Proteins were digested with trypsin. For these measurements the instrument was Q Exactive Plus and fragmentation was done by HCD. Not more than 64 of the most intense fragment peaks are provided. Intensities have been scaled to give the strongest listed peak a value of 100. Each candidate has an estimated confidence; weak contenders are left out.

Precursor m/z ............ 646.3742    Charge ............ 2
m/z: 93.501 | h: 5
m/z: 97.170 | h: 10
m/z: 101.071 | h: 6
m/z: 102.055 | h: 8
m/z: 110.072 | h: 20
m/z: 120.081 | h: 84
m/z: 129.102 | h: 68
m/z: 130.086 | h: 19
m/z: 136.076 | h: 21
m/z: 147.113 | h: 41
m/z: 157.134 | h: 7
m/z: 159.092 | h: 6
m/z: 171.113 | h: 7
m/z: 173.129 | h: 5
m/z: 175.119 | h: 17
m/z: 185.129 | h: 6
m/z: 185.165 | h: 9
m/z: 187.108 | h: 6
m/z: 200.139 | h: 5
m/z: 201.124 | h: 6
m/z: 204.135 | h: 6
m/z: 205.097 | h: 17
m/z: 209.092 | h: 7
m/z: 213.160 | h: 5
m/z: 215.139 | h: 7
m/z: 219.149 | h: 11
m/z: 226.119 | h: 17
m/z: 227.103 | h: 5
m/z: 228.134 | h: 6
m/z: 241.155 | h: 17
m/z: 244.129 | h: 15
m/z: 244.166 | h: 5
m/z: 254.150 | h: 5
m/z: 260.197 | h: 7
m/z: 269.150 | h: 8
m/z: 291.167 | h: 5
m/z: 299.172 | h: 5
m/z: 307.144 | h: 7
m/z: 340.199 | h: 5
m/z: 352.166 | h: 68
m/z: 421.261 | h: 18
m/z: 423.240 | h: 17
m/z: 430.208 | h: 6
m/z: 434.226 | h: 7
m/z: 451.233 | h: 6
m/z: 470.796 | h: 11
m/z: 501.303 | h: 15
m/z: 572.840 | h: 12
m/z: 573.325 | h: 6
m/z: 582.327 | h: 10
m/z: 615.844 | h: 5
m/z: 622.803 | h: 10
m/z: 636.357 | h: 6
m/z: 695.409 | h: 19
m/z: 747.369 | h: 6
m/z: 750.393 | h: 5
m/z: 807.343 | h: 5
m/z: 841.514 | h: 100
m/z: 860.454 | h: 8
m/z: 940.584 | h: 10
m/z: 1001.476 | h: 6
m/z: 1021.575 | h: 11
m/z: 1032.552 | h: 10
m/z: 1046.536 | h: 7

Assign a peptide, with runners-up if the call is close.
FGFVPNKELIK
Probability correct: 0.99

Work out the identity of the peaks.
mz,ion
841.51,y7
120.08,Imm-F
352.17,b3
129.10,y1-H2O
147.11,y1
695.41,internal PNKELI
130.09,y1-NH3
421.26,y7^2+
423.24,a4
205.10,b2
572.84,y10^2+
470.80,y8^2+
940.58,y8
1032.55,b9
582.33,internal PNKEL
102.06,Imm-E
260.20,y2
451.23,b4
573.33,b10^2+
340.20,internal PNK

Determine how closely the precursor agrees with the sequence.
Expected m/z 646.3741; deviation +0.2 ppm.